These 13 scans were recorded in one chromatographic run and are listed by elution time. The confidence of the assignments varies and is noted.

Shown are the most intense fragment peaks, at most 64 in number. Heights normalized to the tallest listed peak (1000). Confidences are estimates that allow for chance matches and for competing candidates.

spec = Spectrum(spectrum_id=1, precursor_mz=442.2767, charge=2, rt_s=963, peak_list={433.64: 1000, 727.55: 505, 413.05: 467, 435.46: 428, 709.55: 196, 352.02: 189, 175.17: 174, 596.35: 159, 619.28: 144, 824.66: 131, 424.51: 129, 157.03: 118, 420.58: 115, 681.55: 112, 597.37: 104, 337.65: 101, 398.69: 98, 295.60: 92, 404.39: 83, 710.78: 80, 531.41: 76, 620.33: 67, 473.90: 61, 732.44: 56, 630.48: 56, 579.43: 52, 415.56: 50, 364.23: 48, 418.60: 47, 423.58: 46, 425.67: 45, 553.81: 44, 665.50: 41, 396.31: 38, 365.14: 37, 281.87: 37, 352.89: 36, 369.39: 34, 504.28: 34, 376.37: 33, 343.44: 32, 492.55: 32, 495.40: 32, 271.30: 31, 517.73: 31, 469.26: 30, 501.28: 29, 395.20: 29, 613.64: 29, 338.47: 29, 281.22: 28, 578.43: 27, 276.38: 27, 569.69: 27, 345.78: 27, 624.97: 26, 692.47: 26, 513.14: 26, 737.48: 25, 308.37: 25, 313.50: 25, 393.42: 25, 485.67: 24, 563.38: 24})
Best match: RPVAATIR
Assignment confidence: 95%
Explained intensity: 41%
Backbone bonds with an ion: 6 of 7
Taxon: Arabidopsis thaliana
Matched peaks: [(175.17, "y1"), (531.41, "y5"), (630.48, "y6"), (727.55, "y7"), (495.40, "b5"), (596.35, "b6"), (709.55, "b7"), (271.30, "y2-NH3"), (578.43, "b6-H2O"), (579.43, "b6-NH3"), (692.47, "b7-NH3"), (396.31, "a4"), (681.55, "a7"), (433.64, "precursor-H2O^2")]

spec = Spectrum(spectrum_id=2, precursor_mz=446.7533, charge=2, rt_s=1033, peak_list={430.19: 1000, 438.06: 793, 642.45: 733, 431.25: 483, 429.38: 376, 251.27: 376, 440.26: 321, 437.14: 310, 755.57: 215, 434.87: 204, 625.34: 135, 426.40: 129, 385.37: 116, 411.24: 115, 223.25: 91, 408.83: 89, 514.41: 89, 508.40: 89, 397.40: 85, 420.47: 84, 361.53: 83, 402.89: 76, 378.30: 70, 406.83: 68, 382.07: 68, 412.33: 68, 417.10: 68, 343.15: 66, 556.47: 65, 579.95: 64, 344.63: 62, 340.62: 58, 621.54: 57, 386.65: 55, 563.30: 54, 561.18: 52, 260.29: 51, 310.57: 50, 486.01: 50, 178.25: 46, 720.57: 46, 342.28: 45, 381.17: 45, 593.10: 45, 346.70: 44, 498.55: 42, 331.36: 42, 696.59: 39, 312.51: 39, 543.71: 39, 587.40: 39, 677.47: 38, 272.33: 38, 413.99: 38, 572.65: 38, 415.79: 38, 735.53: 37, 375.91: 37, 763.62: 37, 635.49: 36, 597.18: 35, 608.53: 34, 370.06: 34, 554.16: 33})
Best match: HLQEIPR
Assignment confidence: 95%
Explained intensity: 34%
Backbone bonds with an ion: 5 of 6
Matched peaks: [(272.33, "y2"), (385.37, "y3"), (514.41, "y4"), (642.45, "y5"), (755.57, "y6"), (251.27, "b2"), (508.40, "b4"), (621.54, "b5"), (625.34, "y5-NH3"), (223.25, "a2"), (438.06, "precursor-H2O^2")]

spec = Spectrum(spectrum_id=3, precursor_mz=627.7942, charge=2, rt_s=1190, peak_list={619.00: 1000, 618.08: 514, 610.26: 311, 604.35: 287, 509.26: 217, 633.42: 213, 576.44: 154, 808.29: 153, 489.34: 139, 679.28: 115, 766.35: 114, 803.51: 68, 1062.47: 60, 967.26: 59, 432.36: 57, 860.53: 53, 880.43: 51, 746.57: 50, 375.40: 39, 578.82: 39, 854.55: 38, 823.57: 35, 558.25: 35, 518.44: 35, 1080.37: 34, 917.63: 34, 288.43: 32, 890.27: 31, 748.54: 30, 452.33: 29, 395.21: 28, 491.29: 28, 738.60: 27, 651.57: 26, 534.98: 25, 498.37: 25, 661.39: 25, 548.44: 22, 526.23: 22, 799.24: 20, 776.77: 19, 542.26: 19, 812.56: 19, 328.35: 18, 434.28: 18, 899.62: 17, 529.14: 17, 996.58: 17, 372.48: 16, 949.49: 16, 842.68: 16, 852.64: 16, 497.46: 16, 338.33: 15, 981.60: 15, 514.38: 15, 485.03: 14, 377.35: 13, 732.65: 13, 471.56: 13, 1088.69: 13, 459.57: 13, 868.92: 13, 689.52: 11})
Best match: M[+15.9949]LDLSGC[+57.0215]SSLR
Assignment confidence: 75%
Matched peaks: [(288.43, "y2"), (375.40, "y3"), (679.28, "y6"), (766.35, "y7"), (489.34, "b4"), (576.44, "b5"), (633.42, "b6"), (880.43, "b8"), (967.26, "b9"), (1080.37, "b10"), (604.35, "y5-H2O"), (661.39, "y6-H2O"), (748.54, "y7-H2O"), (558.25, "b5-H2O"), (1062.47, "b10-H2O"), (548.44, "a5"), (619.00, "precursor-H2O^2")]

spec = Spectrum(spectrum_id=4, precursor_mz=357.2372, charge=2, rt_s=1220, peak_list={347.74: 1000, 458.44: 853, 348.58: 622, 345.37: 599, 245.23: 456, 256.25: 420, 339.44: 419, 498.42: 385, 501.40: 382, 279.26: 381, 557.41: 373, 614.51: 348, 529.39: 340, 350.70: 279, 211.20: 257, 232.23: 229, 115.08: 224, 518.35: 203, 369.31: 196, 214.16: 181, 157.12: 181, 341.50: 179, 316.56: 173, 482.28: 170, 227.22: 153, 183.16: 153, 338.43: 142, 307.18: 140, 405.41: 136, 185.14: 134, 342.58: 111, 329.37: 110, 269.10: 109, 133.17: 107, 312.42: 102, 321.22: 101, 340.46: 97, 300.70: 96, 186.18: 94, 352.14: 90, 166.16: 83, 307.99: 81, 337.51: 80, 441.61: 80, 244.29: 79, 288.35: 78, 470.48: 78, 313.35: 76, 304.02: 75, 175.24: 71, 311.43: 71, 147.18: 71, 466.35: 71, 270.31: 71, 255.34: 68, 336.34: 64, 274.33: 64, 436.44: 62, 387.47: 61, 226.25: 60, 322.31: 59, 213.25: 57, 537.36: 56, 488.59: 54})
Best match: VGVIIGR
Assignment confidence: 65%
Other possibilities: GVVLIGR (confidence 30%)
Another sequence also explains some of the peaks.
Matched peaks, taking the likeliest candidate: [(175.24, "y1"), (232.23, "y2"), (345.37, "y3"), (458.44, "y4"), (557.41, "y5"), (279.26, "y5^2"), (614.51, "y6"), (157.12, "b2"), (256.25, "b3"), (369.31, "b4"), (214.16, "y2-H2O")]

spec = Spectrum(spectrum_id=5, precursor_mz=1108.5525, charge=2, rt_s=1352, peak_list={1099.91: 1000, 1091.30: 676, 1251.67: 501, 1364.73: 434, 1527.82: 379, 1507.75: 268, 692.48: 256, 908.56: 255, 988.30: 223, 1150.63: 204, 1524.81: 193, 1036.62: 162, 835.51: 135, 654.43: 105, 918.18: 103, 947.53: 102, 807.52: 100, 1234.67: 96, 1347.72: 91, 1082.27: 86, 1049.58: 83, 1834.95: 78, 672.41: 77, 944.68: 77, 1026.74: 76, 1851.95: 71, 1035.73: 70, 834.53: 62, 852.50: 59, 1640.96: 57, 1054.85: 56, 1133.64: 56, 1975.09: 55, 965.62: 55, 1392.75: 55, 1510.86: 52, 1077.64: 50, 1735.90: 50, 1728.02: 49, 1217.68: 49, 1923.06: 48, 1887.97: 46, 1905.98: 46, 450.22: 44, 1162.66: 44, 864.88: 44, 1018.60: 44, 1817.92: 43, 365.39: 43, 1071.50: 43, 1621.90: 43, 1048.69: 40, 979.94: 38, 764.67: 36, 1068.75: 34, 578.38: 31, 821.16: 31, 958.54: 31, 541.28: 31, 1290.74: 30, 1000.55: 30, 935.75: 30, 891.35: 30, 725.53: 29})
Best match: QISC[+57.0215]SLYLTNKTDNNVAFK
Assignment confidence: 99%
Explained intensity: 77%
Backbone bonds with an ion: 15 of 18
Matched peaks: [(365.39, "y3"), (578.38, "y5"), (692.48, "y6"), (807.52, "y7"), (908.56, "y8"), (1036.62, "y9"), (1150.63, "y10"), (1251.67, "y11"), (1364.73, "y12"), (1527.82, "y13"), (764.67, "y13^2"), (1640.96, "y14"), (821.16, "y14^2"), (1728.02, "y15"), (1887.97, "y16"), (944.68, "y16^2"), (1975.09, "y17"), (988.30, "y17^2"), (852.50, "b7"), (965.62, "b8"), (1524.81, "b13"), (1851.95, "b16"), (1923.06, "b17"), (1018.60, "y9-H2O"), (1133.64, "y10-NH3"), (1234.67, "y11-NH3"), (1347.72, "y12-NH3"), (1510.86, "y13-NH3"), (672.41, "b6-NH3"), (834.53, "b7-H2O"), (835.51, "b7-NH3"), (947.53, "b8-H2O"), (1048.69, "b9-H2O"), (1049.58, "b9-NH3"), (1162.66, "b10-H2O"), (1290.74, "b11-H2O"), (1392.75, "b12-NH3"), (1507.75, "b13-NH3"), (1621.90, "b14-NH3"), (1735.90, "b15-NH3"), (1834.95, "b16-NH3"), (1905.98, "b17-NH3"), (1099.91, "precursor-H2O^2")]

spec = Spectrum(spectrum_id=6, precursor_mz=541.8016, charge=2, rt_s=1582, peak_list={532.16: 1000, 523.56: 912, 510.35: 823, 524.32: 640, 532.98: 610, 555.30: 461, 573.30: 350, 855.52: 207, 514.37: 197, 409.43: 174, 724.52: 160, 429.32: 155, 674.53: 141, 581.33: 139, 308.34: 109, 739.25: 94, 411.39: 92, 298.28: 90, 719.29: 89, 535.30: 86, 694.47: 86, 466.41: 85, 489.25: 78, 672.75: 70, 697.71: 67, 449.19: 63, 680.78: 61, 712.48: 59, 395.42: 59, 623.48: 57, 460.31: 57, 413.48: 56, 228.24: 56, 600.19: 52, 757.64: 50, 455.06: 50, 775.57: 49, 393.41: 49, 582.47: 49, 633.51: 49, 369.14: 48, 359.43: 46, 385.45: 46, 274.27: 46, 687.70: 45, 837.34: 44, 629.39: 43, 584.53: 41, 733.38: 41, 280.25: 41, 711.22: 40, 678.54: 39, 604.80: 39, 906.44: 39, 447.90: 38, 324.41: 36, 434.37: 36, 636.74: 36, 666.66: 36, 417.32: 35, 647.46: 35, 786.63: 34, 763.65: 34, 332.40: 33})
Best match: TGHLTLTSPR
Assignment confidence: 25%
Matched peaks: [(359.43, "y3"), (460.31, "y4"), (573.30, "y5"), (674.53, "y6"), (409.43, "b4"), (510.35, "b5"), (623.48, "b6"), (724.52, "b7")]

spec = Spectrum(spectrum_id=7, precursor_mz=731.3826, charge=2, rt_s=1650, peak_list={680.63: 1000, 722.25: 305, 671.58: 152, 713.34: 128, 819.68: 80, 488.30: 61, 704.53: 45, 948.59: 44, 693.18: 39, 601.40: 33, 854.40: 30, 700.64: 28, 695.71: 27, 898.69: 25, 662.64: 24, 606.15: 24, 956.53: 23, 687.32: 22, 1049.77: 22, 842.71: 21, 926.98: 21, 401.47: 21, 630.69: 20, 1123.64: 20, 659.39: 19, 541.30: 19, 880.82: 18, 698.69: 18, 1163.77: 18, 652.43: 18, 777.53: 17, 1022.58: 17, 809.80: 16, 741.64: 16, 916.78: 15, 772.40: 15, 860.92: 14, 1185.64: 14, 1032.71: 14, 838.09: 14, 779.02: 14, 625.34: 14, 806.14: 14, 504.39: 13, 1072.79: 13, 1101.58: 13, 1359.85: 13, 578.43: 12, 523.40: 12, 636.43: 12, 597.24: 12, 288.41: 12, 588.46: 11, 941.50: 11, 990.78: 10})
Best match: not identified

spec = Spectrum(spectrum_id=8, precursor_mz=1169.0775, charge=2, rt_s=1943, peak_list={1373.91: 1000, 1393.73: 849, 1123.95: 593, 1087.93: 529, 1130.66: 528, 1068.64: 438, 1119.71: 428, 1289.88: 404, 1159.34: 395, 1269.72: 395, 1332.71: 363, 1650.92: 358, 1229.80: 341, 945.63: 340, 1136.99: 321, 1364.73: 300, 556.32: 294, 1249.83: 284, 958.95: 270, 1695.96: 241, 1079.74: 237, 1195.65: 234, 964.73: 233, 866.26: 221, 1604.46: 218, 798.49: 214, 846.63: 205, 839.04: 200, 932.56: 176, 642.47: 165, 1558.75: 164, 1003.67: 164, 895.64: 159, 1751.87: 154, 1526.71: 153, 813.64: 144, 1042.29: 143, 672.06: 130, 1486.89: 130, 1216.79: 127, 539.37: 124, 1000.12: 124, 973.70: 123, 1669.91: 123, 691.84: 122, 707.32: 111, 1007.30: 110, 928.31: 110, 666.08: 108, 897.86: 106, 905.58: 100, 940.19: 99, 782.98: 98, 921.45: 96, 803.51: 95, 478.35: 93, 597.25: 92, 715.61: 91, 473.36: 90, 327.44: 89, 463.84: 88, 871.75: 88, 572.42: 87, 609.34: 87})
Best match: no reliable match

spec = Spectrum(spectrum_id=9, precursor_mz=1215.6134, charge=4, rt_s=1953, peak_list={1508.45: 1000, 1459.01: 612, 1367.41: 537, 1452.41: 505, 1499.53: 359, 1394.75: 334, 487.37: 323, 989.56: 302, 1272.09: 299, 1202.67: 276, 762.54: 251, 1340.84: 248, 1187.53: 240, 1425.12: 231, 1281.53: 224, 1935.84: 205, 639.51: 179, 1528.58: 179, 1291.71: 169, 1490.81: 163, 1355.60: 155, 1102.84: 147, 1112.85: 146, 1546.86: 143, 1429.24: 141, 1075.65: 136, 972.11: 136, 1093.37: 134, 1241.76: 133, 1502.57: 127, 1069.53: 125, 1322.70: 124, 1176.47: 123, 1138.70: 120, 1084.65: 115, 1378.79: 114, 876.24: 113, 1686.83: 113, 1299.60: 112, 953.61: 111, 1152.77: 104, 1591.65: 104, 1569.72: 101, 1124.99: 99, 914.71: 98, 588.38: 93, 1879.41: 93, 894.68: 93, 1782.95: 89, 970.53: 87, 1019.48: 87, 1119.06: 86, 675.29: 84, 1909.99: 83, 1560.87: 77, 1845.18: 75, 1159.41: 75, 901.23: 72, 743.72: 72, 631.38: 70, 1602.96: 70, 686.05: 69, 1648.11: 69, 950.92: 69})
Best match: unidentified

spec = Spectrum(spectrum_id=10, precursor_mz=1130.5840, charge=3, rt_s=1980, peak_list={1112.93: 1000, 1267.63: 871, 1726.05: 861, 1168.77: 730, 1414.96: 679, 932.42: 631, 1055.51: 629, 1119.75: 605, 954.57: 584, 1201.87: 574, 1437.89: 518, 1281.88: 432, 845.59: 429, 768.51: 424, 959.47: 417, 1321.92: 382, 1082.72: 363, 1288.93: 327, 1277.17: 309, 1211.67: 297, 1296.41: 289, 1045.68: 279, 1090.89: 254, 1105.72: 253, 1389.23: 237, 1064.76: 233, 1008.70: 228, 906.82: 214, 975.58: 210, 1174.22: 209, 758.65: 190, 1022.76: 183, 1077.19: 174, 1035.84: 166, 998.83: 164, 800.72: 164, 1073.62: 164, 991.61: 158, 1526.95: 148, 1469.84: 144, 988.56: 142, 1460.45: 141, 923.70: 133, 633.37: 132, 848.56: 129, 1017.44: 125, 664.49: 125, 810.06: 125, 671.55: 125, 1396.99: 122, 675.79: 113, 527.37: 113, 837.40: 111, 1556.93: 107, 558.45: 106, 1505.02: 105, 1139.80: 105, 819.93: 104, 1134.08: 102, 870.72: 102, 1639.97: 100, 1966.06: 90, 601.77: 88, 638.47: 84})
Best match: no confident match

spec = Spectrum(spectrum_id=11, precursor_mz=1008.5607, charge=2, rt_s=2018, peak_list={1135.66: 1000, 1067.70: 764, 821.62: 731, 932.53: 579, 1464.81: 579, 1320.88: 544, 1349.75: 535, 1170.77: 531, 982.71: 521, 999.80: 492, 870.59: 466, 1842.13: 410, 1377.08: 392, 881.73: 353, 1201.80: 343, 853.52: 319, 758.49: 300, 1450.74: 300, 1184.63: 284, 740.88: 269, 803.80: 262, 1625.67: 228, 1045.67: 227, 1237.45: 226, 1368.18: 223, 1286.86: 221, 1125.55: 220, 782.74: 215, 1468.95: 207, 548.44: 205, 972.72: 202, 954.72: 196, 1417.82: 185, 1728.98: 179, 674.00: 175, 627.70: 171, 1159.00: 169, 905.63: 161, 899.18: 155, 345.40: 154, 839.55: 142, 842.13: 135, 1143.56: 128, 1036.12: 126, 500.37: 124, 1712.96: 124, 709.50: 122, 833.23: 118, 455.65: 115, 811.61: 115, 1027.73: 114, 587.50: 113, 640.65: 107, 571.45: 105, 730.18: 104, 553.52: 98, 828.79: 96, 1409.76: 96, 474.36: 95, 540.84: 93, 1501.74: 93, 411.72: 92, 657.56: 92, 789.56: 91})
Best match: ILLVLDDVWQGSEFLLR
Assignment confidence: 99%
Explained intensity: 38%
Backbone bonds with an ion: 9 of 16
Matched peaks: [(548.44, "y4"), (821.62, "y7"), (1135.66, "y9"), (1349.75, "y11"), (1464.81, "y12"), (789.56, "y13^2"), (881.73, "b8"), (1067.70, "b9"), (1468.95, "b13"), (1728.98, "b15"), (1842.13, "b16"), (932.53, "y8-NH3"), (999.80, "precursor-H2O^2")]

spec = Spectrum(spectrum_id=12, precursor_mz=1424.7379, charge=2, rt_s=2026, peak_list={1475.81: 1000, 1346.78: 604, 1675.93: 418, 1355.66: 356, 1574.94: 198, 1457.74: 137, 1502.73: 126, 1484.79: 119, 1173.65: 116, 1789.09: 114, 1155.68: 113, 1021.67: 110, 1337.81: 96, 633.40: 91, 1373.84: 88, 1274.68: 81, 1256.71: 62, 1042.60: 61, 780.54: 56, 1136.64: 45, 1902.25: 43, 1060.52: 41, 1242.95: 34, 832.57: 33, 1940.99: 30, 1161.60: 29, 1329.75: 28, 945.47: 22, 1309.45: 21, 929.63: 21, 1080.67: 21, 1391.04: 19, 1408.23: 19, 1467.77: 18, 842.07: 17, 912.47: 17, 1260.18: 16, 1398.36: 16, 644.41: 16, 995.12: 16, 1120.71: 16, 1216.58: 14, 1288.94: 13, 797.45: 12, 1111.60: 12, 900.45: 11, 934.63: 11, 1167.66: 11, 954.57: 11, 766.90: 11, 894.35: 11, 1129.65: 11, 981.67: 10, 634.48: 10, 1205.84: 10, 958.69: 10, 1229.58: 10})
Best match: DLIGMSNSELLTVEPLDLQFPFELK
Assignment confidence: 45%
Other possibilities: DLIGMSNSELITVEPLDLQFPFELK (confidence 45%)
The I/L forms fit the peaks equally well.
Matched peaks, taking the likeliest candidate: [(633.40, "y5"), (780.54, "y6"), (1021.67, "y8"), (1136.64, "y9"), (1346.78, "y11"), (1475.81, "y12"), (1574.94, "y13"), (1675.93, "y14"), (1789.09, "y15"), (1902.25, "y16"), (1060.52, "b10"), (1173.65, "b11"), (1274.68, "b12"), (1373.84, "b13"), (1502.73, "b14"), (1940.99, "b18"), (1329.75, "y11-NH3"), (1457.74, "y12-H2O"), (929.63, "b9-H2O"), (1042.60, "b10-H2O"), (1155.68, "b11-H2O"), (1256.71, "b12-H2O"), (1355.66, "b13-H2O"), (1484.79, "b14-H2O"), (634.48, "y5 iso1")]

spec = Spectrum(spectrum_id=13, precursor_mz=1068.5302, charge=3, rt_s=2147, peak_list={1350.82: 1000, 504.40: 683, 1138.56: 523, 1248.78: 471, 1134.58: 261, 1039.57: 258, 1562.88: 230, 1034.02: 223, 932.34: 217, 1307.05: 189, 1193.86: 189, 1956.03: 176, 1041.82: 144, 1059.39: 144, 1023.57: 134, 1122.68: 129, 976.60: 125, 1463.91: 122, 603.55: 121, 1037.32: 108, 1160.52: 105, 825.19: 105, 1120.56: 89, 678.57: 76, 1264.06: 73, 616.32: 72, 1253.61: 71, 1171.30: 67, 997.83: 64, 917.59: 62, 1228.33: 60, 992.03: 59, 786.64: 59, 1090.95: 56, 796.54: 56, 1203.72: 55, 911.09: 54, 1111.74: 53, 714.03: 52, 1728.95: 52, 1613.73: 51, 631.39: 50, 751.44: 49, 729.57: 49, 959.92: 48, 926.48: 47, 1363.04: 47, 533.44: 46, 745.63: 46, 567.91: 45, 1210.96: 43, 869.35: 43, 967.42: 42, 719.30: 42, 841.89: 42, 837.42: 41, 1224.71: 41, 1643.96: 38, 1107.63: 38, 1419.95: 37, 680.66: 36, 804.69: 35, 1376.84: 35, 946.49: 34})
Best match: AAFEC[+57.0215]VFTLVDSC[+57.0215]LDQVNPSSFIVPFLK
Assignment confidence: 99%
Explained intensity: 60%
Backbone bonds with an ion: 14 of 27
Matched peaks: [(504.40, "y4"), (603.55, "y5"), (1134.58, "y10"), (567.91, "y10^2"), (1248.78, "y11"), (932.34, "y16^2"), (1034.02, "y18^2"), (1264.06, "y22^2"), (825.19, "b7"), (926.48, "b8"), (1039.57, "b9"), (1138.56, "b10"), (1253.61, "b11"), (1613.73, "b14"), (1728.95, "b15"), (1956.03, "b17"), (1171.30, "b21^2"), (1350.82, "b24^2"), (1120.56, "b10-H2O"), (1463.91, "b26-H2O^2")]

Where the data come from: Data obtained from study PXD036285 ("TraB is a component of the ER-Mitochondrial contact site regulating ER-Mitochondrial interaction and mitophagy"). The sample was prepared from Arabidopsis thaliana. Tandem affinity purification of a tagged ER protein (VAP27-1) from Arabidopsis cell suspension cultures to find interacting proteins, including the mitochondrial TraB family protein. Conditions of this sample: material: cell suspension culture; strain: PSB-D. Proteolytic enzyme: trypsin. Instrument: LTQ Orbitrap Velos. Fragment tolerance: 0.5 m/z.